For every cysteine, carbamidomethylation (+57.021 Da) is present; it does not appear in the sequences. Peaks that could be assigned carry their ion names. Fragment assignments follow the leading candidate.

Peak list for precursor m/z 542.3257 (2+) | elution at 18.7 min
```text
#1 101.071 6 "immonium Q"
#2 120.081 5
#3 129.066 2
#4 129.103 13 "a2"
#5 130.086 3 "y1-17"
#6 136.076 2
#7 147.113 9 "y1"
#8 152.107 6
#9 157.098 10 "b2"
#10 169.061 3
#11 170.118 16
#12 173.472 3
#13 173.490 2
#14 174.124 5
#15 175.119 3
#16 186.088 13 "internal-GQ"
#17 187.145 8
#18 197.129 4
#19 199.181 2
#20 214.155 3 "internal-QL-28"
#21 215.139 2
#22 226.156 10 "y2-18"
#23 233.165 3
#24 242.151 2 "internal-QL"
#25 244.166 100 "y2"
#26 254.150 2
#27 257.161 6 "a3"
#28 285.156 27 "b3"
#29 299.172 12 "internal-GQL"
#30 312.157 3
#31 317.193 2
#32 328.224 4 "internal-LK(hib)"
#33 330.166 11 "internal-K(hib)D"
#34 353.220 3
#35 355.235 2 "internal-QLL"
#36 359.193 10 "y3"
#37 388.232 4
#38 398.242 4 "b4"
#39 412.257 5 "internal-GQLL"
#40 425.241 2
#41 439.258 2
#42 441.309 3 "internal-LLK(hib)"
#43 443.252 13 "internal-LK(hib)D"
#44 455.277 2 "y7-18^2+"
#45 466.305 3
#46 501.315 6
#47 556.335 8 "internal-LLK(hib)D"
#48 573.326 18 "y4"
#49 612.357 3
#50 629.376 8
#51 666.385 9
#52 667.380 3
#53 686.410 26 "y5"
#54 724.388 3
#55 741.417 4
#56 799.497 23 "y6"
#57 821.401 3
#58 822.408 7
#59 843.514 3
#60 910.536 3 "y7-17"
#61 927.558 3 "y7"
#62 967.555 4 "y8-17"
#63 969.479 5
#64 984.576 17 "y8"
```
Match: VGQLLK(hib)DPK (confidence 90%)
PTMs: hydroxyisobutyrylation on K6
Error: +3.0 ppm
Intensity explained: 73%
Backbone bonds with an ion: 8 of 8
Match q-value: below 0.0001

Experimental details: The sample was obtained from Mus musculus. Proteins were cut into peptides with trypsin. Fragment spectra were generated by HCD and measured on Q Exactive Plus.